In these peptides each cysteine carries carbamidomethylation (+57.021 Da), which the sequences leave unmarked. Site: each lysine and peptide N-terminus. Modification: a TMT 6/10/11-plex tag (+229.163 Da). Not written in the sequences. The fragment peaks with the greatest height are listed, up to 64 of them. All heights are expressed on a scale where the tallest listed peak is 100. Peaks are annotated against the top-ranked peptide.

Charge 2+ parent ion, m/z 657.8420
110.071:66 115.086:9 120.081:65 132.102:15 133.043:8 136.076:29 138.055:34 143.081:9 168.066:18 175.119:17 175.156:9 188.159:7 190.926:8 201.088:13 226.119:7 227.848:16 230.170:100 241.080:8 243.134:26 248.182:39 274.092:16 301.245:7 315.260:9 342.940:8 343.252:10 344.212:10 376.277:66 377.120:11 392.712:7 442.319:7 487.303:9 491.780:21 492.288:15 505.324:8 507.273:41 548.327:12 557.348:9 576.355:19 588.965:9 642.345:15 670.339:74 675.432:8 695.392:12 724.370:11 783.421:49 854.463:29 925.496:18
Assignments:
- y1, 132.10
- immonium Y, 136.08
- tag ion, 230.17
- y2-H2O, 243.13
- b1, 344.21
- b2, 507.27
- a3, 642.35
- b3, 670.34
- b4, 783.42
- b5, 854.46
- b6, 925.50
Top hit: NYYIAAEEI
Probability correct: 0.99
Molecular formula: C58[13C]4H92N11[15N]O19
Explained intensity: 40%
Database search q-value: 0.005
Protein: Coagulation factor V (F5, P12259)
Protein positions: 1581-1589
Species: Homo sapiens
Observed mass: 1313.669 Da

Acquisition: The specimen is from Homo sapiens. Experimental condition: material: vitreous humor. The digestion used trypsin. Mass spectrometer: Orbitrap Exploris 480. Fragmentation method: HCD.